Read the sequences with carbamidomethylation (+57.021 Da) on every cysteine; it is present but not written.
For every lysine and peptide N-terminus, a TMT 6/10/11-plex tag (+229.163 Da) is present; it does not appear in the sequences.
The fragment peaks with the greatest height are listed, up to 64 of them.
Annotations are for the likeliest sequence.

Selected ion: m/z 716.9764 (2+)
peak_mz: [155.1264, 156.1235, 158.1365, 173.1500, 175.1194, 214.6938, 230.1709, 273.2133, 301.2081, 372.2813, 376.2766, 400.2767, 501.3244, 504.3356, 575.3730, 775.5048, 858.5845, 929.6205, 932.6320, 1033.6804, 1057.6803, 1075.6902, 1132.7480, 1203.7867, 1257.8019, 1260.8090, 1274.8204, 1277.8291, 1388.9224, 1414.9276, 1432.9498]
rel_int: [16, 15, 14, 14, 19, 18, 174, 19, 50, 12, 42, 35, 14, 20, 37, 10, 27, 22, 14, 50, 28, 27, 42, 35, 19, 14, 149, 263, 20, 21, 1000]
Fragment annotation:
| m/z | ion |
|---|---|
| 376.2766 | y1 +K |
| 504.3356 | y2 +Q |
| 575.3730 | y3 +A |
| 932.6320 | y4 +K |
| 1033.6804 | y5 +T |
| 1132.7480 | y6 +V |
| 301.2081 | b1 +A |
| 400.2767 | b2 +V |
| 501.3244 | b3 +T |
| 858.5845 | b4 +K |
| 929.6205 | b5 +A |
| 1057.6803 | b6 +Q |
| 273.2133 | a1 |
| 372.2813 | a2 |
| 1432.9498 | precursor |
| 230.1709 | intact tag |
ID: AVTKAQK
Certainty: secure
Could also be: none in contention
Chemical formula: C56[13C]12H120N13[15N]3O16
Precursor mass error: +0.0 ppm
Share of listed intensity explained: 71%
Precursor neutral mass: 1431.938 Da
Residues the ladder does not order: none

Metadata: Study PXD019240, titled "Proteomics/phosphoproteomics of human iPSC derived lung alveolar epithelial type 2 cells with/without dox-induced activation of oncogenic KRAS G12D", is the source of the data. Species sampled: Homo sapiens. Conditions of this sample: strain: iPSC line with NKX2-1 GFP and SFTPC tdTomato reporters; material: iPSC-derived alveolar epithelial type 2 cells; genotype: doxycycline-inducible KRAS G12D in AAVS1; extract: whole proteome; tmt mix: doxycycline vs vehicle. Cleaved with trypsin. Measured on Q Exactive HF-X. Multiply charged fragments may be listed at their singly charged m/z, since the data were charge-deconvoluted.